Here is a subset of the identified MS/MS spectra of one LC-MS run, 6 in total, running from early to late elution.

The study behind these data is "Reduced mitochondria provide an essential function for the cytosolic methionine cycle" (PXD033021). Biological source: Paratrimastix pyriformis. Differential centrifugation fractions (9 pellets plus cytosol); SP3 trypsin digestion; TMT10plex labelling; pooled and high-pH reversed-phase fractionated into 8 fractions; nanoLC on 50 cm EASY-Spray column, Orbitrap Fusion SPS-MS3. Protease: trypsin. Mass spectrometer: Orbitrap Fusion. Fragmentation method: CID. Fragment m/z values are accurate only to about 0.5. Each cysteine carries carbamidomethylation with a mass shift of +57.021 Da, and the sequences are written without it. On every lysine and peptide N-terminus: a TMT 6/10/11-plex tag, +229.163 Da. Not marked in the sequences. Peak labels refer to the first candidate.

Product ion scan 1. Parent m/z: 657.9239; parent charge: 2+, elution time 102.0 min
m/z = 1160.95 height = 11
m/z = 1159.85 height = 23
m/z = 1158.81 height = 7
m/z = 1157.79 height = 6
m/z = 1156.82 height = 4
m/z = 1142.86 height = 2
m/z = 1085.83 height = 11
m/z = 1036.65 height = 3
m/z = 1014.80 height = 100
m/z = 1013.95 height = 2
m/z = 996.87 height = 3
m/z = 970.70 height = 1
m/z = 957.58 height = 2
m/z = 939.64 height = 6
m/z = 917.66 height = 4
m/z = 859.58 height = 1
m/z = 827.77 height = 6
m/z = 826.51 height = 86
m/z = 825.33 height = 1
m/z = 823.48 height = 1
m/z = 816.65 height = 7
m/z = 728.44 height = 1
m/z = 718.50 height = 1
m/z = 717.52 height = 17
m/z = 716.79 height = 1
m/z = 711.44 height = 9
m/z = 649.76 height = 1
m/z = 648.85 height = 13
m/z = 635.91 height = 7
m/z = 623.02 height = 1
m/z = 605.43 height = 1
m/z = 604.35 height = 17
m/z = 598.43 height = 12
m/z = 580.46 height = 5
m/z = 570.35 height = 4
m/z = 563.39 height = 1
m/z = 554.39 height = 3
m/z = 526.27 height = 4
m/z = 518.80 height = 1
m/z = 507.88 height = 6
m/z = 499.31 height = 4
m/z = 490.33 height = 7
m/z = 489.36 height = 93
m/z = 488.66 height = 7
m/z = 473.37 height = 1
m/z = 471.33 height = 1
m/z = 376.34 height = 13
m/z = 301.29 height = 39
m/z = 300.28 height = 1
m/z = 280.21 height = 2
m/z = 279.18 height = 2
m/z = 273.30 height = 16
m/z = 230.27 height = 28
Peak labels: 376.34 y1 +K, 489.36 y2 +L, 604.35 y3 +D, 717.52 y4 +L, 816.65 y5 +V, 917.66 y6 +T, 1014.80 y7 +P, 507.88 y7^2, 301.29 b1 +A, 499.31 b3 +PT, 598.43 b4 +V, 711.44 b5 +L, 826.51 b6 +D, 939.64 b7 +L, 580.46 b4-H2O, 273.30 a1, 570.35 a4, 648.85 prec-H2O^2, 490.33 y2+i, 605.43 y3+i, 718.50 y4+i
Proposed sequence: APTVLDLK
Conf.: firm, 99%
Chemical formula: C55[13C]8H109N11[15N]2O16; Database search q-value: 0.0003; Species: Paratrimastix pyriformis

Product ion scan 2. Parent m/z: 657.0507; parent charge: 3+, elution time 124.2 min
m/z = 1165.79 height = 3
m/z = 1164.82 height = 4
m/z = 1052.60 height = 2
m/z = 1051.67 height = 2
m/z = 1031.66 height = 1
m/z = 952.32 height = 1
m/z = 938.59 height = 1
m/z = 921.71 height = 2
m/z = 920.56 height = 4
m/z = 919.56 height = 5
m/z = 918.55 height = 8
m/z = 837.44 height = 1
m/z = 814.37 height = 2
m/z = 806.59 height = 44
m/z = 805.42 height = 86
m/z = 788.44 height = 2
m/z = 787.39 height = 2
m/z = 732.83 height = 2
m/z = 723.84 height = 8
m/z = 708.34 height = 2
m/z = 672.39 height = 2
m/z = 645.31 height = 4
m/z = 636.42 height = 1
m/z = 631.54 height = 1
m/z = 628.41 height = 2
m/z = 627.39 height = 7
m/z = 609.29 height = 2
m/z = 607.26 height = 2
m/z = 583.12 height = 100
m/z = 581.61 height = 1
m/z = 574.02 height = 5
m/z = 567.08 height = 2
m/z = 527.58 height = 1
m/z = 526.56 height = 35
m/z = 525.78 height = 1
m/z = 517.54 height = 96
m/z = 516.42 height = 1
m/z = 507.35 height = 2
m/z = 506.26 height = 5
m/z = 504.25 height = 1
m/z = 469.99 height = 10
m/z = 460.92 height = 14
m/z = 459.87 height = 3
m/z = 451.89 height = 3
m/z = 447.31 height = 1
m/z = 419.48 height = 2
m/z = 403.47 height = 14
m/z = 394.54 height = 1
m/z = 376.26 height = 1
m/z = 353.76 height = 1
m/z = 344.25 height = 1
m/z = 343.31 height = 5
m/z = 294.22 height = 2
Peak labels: 343.31 y3 +PAR, 506.26 y4 +Y, 607.26 y5 +T, 805.42 y7 +PT, 403.47 y7^2, 918.55 y8 +L, 459.87 y8^2, 627.39 b5, 469.99 b8^2 +PLT, 1051.67 b9 +L, 526.56 b9^2, 1164.82 b10 +L, 583.12 b10^2, 787.39 y7-H2O, 460.92 b8-H2O^2, 517.54 b9-H2O^2, 574.02 b10-H2O^2, 507.35 y4+i, 628.41 b5+i, 806.59 y7+i, 919.56 y8+i
Proposed sequence: APAGTPLTLLPTTYPAR
Conf.: firm, 99%
Chemical formula: C88[13C]4H150N21[15N]O25; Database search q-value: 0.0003; Species: Paratrimastix pyriformis

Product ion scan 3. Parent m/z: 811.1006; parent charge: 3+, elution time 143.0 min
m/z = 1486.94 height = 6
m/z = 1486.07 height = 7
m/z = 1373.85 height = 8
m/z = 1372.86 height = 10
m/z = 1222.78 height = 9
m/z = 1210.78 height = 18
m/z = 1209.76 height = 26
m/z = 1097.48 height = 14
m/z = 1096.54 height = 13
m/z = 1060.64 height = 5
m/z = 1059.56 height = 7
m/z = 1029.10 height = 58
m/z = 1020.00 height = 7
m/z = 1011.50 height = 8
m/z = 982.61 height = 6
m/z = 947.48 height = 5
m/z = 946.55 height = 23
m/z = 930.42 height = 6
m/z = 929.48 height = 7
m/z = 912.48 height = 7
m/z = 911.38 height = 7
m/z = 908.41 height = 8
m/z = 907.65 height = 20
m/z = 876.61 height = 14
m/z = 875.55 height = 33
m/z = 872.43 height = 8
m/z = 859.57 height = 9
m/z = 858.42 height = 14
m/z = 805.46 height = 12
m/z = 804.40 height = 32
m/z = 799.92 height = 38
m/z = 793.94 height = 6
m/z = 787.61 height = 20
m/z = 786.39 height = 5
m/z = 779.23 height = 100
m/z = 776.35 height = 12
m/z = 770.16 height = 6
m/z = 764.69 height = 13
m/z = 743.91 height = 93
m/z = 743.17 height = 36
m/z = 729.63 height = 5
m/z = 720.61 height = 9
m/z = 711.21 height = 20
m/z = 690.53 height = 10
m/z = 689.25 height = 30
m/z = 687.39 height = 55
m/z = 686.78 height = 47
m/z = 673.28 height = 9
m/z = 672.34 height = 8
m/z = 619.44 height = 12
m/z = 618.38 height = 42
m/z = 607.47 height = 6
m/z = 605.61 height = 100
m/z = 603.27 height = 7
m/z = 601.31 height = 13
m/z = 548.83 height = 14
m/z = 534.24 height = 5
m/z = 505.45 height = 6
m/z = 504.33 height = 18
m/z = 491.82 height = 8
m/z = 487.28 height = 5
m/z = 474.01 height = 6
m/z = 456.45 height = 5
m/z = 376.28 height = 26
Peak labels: 376.28 y1 +K, 504.33 y2 +Q, 618.38 y3 +N, 804.40 y5 +DA, 875.55 y6 +A, 946.55 y7 +A, 474.01 y7^2, 1059.56 y8 +I, 1222.78 y9 +Y, 601.31 b3 +WNA, 911.38 b5 +YF, 982.61 b6 +A, 491.82 b6^2, 1096.54 b7 +N, 548.83 b7^2, 1209.76 b8 +I, 605.61 b8^2, 686.78 b9^2 +Y, 743.17 b10^2 +I, 779.23 b11^2 +A, 872.43 b13^2 +AD, 907.65 b14^2 +A, 487.28 y2-NH3, 672.34 y4-NH3, 786.39 y5-H2O, 858.42 y6-NH3, 929.48 y7-NH3, 505.45 y2+i, 619.44 y3+i, 805.46 y5+i, 859.57 y6-NH3+i, 876.61 y6+i, 947.48 y7+i, 1060.64 y8+i, 1210.78 b8+i
Proposed sequence: WNAYFANIYIAADANQK
Conf.: firm, 99%
Chemical formula: C108[13C]8H169N25[15N]2O30; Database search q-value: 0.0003; Species: Paratrimastix pyriformis

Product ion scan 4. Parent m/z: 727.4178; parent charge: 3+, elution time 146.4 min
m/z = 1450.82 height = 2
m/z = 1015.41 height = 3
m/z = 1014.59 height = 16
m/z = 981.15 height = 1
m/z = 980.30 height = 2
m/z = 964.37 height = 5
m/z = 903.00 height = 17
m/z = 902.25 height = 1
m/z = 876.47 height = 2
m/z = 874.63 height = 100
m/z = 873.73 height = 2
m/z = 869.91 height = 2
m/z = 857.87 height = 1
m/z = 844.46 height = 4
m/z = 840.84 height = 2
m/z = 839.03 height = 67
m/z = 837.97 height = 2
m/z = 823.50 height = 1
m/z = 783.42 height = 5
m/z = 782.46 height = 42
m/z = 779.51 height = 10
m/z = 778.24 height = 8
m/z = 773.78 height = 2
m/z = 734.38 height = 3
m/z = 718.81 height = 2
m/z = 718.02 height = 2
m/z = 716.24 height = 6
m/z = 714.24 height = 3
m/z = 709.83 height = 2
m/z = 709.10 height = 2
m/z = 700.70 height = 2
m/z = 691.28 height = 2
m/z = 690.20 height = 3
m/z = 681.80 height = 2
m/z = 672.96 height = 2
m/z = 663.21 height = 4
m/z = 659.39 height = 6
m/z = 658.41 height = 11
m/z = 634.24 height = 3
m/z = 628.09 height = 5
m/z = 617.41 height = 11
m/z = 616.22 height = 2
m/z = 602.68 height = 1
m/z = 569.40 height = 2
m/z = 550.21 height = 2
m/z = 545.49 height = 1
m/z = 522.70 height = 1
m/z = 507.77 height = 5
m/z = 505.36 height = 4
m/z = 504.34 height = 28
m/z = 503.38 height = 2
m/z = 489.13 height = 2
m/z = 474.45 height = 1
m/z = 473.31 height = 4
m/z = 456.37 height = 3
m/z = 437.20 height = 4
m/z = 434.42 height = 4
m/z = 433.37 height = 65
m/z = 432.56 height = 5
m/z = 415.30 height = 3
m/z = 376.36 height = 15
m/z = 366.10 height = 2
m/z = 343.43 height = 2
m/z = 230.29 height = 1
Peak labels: 376.36 y1 +K, 433.37 y2 +G, 504.34 y3 +A, 617.41 y4 +L, 505.36 b3 +FGA, 634.24 b4 +E, 844.46 b6 +PI, 1014.59 b8 +GI, 507.77 b8^2, 1450.82 b12, 782.46 b13^2 +I, 874.63 b15^2 +LA, 415.30 y2-H2O, 903.00 b16^2 or y16^2, 1015.41 b8+i
Proposed sequence: FGAEPIGISYDAILAGK
Conf.: firm, 99%
Chemical formula: C96[13C]8H164N20[15N]2O28; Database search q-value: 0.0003; Species: Paratrimastix pyriformis

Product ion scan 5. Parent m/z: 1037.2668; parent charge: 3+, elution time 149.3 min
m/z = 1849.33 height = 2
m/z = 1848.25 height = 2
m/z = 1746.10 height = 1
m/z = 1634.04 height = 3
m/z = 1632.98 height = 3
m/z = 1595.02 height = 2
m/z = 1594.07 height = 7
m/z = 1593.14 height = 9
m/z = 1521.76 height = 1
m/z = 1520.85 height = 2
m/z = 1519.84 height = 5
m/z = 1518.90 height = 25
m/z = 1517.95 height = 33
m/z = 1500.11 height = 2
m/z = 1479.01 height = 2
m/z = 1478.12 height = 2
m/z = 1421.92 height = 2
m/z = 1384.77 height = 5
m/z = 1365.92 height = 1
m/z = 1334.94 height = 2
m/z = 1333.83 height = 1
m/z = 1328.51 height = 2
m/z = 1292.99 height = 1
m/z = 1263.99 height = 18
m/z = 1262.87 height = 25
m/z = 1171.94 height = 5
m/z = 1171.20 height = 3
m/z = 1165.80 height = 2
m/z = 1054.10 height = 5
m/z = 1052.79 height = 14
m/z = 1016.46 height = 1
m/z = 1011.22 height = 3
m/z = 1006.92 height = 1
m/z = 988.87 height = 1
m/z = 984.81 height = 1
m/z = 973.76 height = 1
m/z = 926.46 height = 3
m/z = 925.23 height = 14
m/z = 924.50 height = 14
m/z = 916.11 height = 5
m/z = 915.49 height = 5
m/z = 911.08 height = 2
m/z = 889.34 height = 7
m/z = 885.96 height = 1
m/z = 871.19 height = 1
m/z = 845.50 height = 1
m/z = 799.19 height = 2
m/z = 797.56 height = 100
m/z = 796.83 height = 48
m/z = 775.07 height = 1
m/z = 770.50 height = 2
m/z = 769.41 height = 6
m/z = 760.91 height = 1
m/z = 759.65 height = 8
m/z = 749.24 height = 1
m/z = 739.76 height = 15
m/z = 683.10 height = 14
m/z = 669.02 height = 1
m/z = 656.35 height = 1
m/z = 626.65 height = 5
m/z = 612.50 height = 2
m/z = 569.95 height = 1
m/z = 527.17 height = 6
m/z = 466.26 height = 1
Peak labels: 769.41 y7, 1052.79 y10 +PAD, 1262.87 y12 +PI, 1517.95 y15 +PSA, 759.65 y15^2, 1632.98 y16 +D, 1746.10 y17 +L, 626.65 b10^2, 683.10 b11^2 +L, 1478.12 b12 +L, 739.76 b12^2, 1593.14 b13 +D, 796.83 b13^2, 889.34 b15^2 +PS, 1848.25 b16 +A, 924.50 b16^2, 1384.77 b25^2, 1263.99 y12+i, 1479.01 b12+i, 1518.90 y15+i, 1594.07 b13+i, 1634.04 y16+i, 1849.33 b16+i
Proposed sequence: STRPVTLGPLLLDPSAPIPADLEALPAR
Conf.: firm, 99%
Chemical formula: C138[13C]4H238N35[15N]O41; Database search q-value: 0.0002; Species: Paratrimastix pyriformis

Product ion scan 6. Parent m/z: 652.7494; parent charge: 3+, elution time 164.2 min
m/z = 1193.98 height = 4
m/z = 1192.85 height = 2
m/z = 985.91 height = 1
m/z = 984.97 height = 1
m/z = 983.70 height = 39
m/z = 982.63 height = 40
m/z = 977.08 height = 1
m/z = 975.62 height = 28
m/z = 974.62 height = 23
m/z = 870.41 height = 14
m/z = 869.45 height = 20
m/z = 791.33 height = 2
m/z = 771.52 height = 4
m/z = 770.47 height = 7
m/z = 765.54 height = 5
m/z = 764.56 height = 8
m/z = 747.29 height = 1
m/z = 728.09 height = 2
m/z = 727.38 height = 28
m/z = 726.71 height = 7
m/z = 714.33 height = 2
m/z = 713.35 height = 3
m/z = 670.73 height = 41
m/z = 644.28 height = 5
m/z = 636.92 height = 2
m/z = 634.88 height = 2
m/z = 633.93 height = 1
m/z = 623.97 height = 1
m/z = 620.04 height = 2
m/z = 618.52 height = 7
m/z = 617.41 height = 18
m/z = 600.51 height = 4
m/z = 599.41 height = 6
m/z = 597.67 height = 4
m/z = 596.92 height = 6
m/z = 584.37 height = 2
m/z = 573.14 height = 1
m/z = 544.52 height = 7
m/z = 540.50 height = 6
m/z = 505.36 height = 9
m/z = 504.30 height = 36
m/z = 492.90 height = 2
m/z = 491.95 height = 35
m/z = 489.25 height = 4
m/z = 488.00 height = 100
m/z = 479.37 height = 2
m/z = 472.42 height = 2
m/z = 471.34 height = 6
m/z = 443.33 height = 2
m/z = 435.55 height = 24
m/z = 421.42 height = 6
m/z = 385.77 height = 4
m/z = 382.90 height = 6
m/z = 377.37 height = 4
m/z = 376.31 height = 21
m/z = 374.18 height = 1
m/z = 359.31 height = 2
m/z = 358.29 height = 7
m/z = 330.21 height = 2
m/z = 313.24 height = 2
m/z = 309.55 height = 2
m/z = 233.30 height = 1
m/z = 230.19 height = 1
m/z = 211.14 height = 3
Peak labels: 376.31 y1 +K, 504.30 y2 +Q, 617.41 y3 +I, 764.56 y4 +F, 382.90 y4^2, 974.62 y6 +PL, 488.00 y6^2, 544.52 y7^2 +I, 471.34 b2 +QL, 584.37 b3 +L, 713.35 b4 +E, 770.47 b5 +G, 869.45 b6 +V, 435.55 b6^2, 982.63 b7 +I, 491.95 b7^2, 540.50 b8^2 +P, 1192.85 b9 +L, 596.92 b9^2, 670.73 b10^2 +F, 727.38 b11^2 +I, 599.41 y3-H2O, 443.33 a2, 377.37 y1+i, 472.42 b2+i, 505.36 y2+i, 618.52 y3+i, 714.33 b4+i, 765.54 y4+i, 771.52 b5+i, 870.41 b6+i
Proposed sequence: QLLEGVIPLFIQK
Conf.: firm, 99%
Chemical formula: C88[13C]8H160N18[15N]2O22; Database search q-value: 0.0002; Species: Paratrimastix pyriformis